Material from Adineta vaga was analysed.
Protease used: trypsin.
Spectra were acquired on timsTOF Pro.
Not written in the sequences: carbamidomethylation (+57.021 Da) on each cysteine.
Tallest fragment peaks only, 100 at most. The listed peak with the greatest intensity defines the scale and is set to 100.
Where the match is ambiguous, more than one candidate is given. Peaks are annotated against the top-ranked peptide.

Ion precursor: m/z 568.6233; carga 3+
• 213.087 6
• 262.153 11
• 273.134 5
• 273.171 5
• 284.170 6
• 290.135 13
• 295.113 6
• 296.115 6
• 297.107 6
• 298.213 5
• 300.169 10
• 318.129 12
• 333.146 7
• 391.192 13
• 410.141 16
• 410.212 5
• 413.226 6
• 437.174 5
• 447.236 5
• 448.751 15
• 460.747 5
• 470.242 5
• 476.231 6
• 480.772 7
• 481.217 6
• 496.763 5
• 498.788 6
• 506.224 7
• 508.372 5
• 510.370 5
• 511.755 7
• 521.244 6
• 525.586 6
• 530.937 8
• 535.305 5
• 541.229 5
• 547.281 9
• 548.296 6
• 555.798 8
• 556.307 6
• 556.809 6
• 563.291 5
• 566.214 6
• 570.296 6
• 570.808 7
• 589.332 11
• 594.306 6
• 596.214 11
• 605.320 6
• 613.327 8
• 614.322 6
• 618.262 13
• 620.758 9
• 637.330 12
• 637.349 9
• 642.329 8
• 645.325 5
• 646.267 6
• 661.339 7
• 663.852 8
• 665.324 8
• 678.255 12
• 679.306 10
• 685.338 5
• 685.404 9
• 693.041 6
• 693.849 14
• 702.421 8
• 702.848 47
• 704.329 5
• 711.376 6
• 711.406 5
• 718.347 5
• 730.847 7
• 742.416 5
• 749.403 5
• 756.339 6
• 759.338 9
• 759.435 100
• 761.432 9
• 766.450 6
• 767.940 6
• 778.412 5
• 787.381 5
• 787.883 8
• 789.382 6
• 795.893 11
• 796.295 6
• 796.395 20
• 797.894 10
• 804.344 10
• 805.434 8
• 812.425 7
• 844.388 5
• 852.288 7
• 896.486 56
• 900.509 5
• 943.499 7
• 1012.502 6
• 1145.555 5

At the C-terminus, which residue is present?
Arginine, R.

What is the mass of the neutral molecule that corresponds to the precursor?
Take the m/z, subtract 1.00728, multiply what remains by 3, and you get 1702.848 Da.

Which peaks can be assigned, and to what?
262.153: y2
589.332: y5
702.421: y6
759.435: y7
896.486: y8
448.751: y8^2
555.798: y10^2
637.330: y11^2
702.848: y12^2
795.893: y13^2
300.169: b2
742.416: y7-NH3
547.281: y10-NH3^2
693.849: y12-H2O^2
787.381: y13-NH3^2
410.141: MYD internal
596.214: WMYD internal
787.883: y13-NH3^2 M+1
796.395: y13^2 M+1

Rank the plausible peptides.
1. IWMYDVHGLIVDSR	near certain, 99%

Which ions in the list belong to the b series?
b2.

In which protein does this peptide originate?
Malic enzyme (EDS130_LOCUS8638, A0A813XXU5, Adineta ricciae), residues 364 to 377.

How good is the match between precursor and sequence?
Calculation gives m/z 568.6240, hence an error of -1.2 ppm.

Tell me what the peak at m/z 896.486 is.
Ion y8 is the peak at m/z 896.486: the last 8 residues (HGLIVDSR), charge 1+.